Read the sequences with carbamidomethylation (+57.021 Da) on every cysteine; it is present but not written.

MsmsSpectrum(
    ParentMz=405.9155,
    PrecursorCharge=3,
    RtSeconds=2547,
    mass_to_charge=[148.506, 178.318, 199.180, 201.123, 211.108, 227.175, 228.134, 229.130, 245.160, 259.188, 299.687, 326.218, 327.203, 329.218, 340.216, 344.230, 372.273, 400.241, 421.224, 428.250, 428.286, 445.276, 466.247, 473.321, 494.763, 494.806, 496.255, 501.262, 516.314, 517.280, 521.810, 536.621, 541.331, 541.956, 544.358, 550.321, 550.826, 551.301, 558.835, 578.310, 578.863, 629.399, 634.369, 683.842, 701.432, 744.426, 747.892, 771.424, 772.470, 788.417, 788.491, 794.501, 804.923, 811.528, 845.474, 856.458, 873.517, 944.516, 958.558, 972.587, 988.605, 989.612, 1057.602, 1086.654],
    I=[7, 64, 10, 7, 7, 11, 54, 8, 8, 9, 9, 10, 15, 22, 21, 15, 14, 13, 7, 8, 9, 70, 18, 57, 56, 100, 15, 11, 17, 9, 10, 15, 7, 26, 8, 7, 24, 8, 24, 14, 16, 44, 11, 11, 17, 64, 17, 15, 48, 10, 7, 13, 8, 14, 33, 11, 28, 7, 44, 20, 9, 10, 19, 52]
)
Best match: VQVTALDTLKK - leaning, 75% or VQVTAIDTLKK - doubtful, 25%
The I/L forms fit the peaks equally well.
Peak labels (best match):
- int VT, 201.123
- b2-17, 211.108
- b2, 228.134
- c2, 245.160
- z2, 259.188
- b3, 327.203
- c3, 344.230
- z3, 372.273
- precursor-17(3+), 400.241
- b4, 428.250
- c4, 445.276
- z4, 473.321
- y9(2+), 494.806
- c5, 516.314
- y10-17(2+), 550.321
- z10(2+), 550.826
- y10(2+), 558.835
- c6, 629.399
- z6, 701.432
- c7, 744.426
- z7, 772.470
- y7, 788.491
- c8, 845.474
- z8, 873.517
- c9, 958.558
- z9, 972.587
- y9, 988.605
- y9 13C, 989.612
- c10, 1086.654

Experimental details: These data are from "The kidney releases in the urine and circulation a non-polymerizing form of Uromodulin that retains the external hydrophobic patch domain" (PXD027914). The sample: organism: Homo sapiens; method: Orbitrap Fusion Lumos, trypsin digest, EThcD. Peptides were generated by digestion with trypsin. Fragmented using EThcD.